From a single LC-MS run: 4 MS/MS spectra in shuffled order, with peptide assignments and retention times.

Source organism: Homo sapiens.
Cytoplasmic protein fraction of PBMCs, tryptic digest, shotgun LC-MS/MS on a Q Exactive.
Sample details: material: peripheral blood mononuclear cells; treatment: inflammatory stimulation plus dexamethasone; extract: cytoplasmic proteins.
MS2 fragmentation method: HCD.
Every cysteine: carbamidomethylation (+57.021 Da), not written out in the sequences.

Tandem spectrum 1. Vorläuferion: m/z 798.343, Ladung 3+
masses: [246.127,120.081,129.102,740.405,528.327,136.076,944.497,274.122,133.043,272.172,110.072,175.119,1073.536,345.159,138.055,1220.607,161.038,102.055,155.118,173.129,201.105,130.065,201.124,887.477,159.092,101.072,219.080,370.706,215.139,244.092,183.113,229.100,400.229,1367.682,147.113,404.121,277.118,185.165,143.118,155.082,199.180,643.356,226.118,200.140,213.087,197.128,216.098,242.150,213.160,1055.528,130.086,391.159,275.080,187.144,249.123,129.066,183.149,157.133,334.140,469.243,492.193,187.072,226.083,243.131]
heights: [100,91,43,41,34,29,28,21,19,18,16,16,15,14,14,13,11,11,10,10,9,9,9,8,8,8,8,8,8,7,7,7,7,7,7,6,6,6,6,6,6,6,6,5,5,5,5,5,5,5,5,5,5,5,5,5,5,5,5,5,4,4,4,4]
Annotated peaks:
175.119	y1
272.172	y2
400.229	y3
528.327	y4
643.356	y5
740.405	y6
370.706	y6^2
887.477	y7
944.497	y8
1073.536	y9
1220.607	y10
1367.682	y11
274.122	b2
345.159	b3
492.193	b4
1055.528	y9-H2O
133.043	a1
246.127	a2
187.072	internal-EG
213.087	internal-PD
216.098	internal-NE-CO
219.080	internal-AM[+15.9949]
226.083	internal-NE-H2O
226.118	internal-QP
244.092	internal-NE
249.123	internal-EF-CO
275.080	internal-CN
277.118	internal-EF
334.140	internal-FEG
391.159	internal-NEF
404.121	internal-CNE
469.243	internal-PDKQ
101.072	Q immonium
102.055	E immonium
120.081	F immonium
Shortlist:
1) CIAM[+15.9949]MCNEFFEGFPDKQPR	highly likely
2) CIAMM[+15.9949]CNEFFEGFPDKQPR	less likely
The site of the modification is ambiguous.
RT: 143.6 min

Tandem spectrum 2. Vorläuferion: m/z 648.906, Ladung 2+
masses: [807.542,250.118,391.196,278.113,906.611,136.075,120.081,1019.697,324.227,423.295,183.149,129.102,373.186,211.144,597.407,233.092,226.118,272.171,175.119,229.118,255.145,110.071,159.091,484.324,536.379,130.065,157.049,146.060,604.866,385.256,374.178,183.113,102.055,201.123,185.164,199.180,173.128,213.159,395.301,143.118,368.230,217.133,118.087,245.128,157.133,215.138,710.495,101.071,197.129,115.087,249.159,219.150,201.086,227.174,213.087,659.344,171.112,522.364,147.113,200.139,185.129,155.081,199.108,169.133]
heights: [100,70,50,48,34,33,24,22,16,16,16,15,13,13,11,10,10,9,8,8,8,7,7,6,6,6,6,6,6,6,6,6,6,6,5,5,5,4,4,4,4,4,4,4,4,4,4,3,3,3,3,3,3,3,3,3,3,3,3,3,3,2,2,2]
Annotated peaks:
175.119	y1
272.171	y2
385.256	y3
484.324	y4
597.407	y5
710.495	y6
807.542	y7
906.611	y8
1019.697	y9
278.113	b2
391.196	b3
255.145	y2-NH3
368.230	y3-NH3
373.186	b3-H2O
250.118	a2
169.133	internal-VP-CO
183.149	internal-PI-CO
185.164	internal-IV-CO
197.129	internal-VP
199.180	internal-IL-CO
211.144	internal-PI
213.159	internal-IV
227.174	internal-IL
324.227	internal-PIL
423.295	internal-IVPI
536.379	internal-PILVL
136.075	Y immonium
Shortlist:
1) NYIVPILVLPR	almost certain
RT: 191.9 min

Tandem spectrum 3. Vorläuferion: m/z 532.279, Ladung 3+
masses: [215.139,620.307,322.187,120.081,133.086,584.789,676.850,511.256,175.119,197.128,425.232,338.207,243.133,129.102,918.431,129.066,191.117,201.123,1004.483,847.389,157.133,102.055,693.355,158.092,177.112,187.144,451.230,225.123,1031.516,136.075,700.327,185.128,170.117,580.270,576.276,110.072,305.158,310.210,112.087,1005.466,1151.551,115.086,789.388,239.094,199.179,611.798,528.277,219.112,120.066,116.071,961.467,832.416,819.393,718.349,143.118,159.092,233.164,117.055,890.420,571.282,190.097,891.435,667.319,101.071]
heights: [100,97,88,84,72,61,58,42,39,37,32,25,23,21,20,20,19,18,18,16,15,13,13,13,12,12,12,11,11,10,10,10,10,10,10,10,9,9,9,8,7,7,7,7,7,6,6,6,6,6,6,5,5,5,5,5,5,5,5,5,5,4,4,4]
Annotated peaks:
175.119	y1
322.187	y2
451.230	y3
580.270	y4
693.355	y5
425.232	y6^2
511.256	y8^2
584.789	y9^2
620.307	y10^2
676.850	y11^2
243.133	b2
158.092	y1-NH3
305.158	y2-NH3
1004.483	y8-NH3
1151.551	y9-NH3
576.276	y9-NH3^2
611.798	y10-NH3^2
225.123	b2-H2O
338.207	b3-H2O
102.055	a1
215.139	a2
157.133	internal-IA-CO
185.128	internal-IA
191.117	internal-AF-CO
219.112	internal-AF
528.277	internal-RLEE
112.087	R-NH3 immonium
120.081	F immonium
Shortlist:
1) EIIAFGDRLEEFR	almost certain
RT: 134.5 min

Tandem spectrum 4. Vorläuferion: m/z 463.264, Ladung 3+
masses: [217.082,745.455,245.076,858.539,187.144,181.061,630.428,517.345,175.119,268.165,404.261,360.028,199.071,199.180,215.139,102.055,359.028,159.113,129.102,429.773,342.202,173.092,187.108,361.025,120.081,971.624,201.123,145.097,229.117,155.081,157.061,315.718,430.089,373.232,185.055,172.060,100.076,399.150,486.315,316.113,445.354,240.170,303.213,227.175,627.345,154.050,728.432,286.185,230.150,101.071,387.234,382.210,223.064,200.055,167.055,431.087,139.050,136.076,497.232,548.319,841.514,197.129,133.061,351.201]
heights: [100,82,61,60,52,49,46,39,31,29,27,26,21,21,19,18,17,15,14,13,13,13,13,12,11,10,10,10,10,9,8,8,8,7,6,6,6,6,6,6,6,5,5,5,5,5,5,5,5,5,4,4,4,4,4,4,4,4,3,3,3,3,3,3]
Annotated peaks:
175.119	y1
303.213	y2
404.261	y3
517.345	y4
630.428	y5
315.718	y5^2
745.455	y6
373.232	y6^2
858.539	y7
429.773	y7^2
971.624	y8
486.315	y8^2
245.076	b2
316.113	b3
286.185	y2-NH3
387.234	y3-NH3
728.432	y6-NH3
841.514	y7-NH3
399.150	b4-H2O
217.082	a2
145.097	internal-AT-CO
155.081	internal-AT-H2O
173.092	internal-AT
187.144	internal-TI-CO
197.129	internal-TI-H2O
199.180	internal-II-CO
201.123	internal-ID-CO
215.139	internal-TI
227.175	internal-II
229.117	internal-ID
230.150	internal-TK
342.202	internal-IID
102.055	E immonium
Shortlist:
1) DEATIIDILTKR	almost certain
RT: 164.6 min